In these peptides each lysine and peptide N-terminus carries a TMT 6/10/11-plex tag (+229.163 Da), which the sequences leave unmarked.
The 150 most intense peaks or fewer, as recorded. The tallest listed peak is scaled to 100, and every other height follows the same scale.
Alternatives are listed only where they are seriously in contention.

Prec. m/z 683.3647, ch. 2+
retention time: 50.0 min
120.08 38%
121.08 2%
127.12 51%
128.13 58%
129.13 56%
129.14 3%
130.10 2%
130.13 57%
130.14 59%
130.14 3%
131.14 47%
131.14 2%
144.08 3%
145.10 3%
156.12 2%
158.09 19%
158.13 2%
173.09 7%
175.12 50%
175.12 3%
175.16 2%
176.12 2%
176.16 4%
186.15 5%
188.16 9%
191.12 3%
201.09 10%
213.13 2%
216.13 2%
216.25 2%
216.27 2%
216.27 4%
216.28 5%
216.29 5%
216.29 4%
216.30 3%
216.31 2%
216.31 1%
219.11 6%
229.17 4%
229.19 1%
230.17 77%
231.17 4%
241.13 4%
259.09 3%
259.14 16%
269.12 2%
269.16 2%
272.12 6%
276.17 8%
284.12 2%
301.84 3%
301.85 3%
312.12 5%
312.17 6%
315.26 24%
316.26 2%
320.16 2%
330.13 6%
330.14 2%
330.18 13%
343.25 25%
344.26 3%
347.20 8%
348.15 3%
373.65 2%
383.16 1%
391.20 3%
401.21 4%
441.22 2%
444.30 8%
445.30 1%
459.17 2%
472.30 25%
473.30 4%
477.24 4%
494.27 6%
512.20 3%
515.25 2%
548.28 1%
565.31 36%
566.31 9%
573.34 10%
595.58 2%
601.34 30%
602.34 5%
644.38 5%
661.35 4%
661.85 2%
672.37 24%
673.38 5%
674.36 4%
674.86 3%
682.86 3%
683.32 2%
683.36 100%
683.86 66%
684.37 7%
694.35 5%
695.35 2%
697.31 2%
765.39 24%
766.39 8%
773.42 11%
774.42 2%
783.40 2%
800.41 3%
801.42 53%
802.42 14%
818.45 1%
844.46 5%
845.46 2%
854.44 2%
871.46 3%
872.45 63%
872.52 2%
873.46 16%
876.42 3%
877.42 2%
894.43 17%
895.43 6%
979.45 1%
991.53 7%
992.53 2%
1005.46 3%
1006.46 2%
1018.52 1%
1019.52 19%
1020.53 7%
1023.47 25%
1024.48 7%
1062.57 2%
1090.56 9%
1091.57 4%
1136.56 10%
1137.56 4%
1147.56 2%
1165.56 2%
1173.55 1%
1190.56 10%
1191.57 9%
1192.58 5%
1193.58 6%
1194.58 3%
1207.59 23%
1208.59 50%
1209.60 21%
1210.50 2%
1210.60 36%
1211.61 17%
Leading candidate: LEEAEAFATR, secure, 99%
PTMs: only the fixed ones; Elemental formula: C57[13C]4H97N14[15N]O20; Calculated mass: 1364.7139 Da; Precursor error: +0.7 ppm; Intensity explained: 81%; Cleavages seen: 9 of 9; Protein match: Paramyosin (A0A286QYA2); Precursor neutral mass: 1364.715 Da
Peak assignments: 120.08 -> imm(F); 121.08 -> imm(F) isotope; 127.12 -> reporter; 128.13 -> reporter; 129.13 -> reporter; 129.14 -> reporter; 130.13 -> reporter; 130.14 -> reporter; 130.14 -> reporter; 131.14 -> reporter; 131.14 -> reporter; 145.10 -> AT-CO internal; 158.09 -> y1-NH3+; 173.09 -> AT internal; 175.12 -> y1+; 176.12 -> y1+ isotope; 191.12 -> AF-CO internal; 201.09 -> EA internal; 219.11 -> AF internal; 230.17 -> cleaved tag; 231.17 -> cleaved tag isotope; 259.09 -> EE internal; 259.14 -> y2-NH3+; 272.12 -> AEA internal; 276.17 -> y2+; 312.12 -> EEA-H2O internal; 315.26 -> a1+; 316.26 -> a1+ isotope; 320.16 -> FAT internal; 330.13 -> EEA internal; 330.14 -> EAF-H2O internal; 330.18 -> y3-NH3+; 343.25 -> b1+; 344.26 -> b1+ isotope; 347.20 -> y3+; 348.15 -> EAF internal; 391.20 -> AFAT internal; 444.30 -> a2+; 445.30 -> a2+ isotope; 459.17 -> EEAE internal; 472.30 -> b2+; 473.30 -> b2+ isotope; 477.24 -> y4-NH3+; 494.27 -> y4+; 548.28 -> y5-NH3+; 565.31 -> y5+; 566.31 -> y5+ isotope; 573.34 -> a3+; 601.34 -> b3+; 602.34 -> b3+ isotope; 644.38 -> a4+; 672.37 -> b4+; 673.38 -> b4+ isotope; 674.36 -> precursor-H2O++; 674.86 -> precursor-H2O++ isotope; 683.36 -> precursor++; 683.86 -> precursor++ isotope; 684.37 -> precursor++ 2nd isotope; 694.35 -> y6+; 695.35 -> y6+ isotope; 765.39 -> y7+; 766.39 -> y7+ isotope; 773.42 -> a5+; 774.42 -> a5+ isotope; 783.40 -> b5-H2O+; 801.42 -> b5+; 802.42 -> b5+ isotope; 844.46 -> a6+; 845.46 -> a6+ isotope; 854.44 -> b6-H2O+; 872.45 -> b6+; 873.46 -> b6+ isotope; 876.42 -> y8-H2O+; 877.42 -> y8-H2O+ isotope; 894.43 -> y8+; 895.43 -> y8+ isotope; 991.53 -> a7+; 992.53 -> a7+ isotope; 1005.46 -> y9-H2O+; 1006.46 -> y9-H2O+ isotope; 1019.52 -> b7+; 1020.53 -> b7+ isotope; 1023.47 -> y9+; 1024.48 -> y9+ isotope; 1062.57 -> a8+; 1090.56 -> b8+; 1091.57 -> b8+ isotope

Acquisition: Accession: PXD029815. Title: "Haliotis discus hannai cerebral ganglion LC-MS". The sample under study is from Haliotis discus hannai. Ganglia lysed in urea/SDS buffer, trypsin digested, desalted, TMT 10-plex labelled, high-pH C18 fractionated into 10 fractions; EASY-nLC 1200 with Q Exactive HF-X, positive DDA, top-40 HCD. Experimental condition: run type: fraction series; material: cerebral ganglion; time of day: 00:00 (group D) and 12:00 (group L) mixed in TMT set. The protease here was trypsin. Ions fragmented via HCD.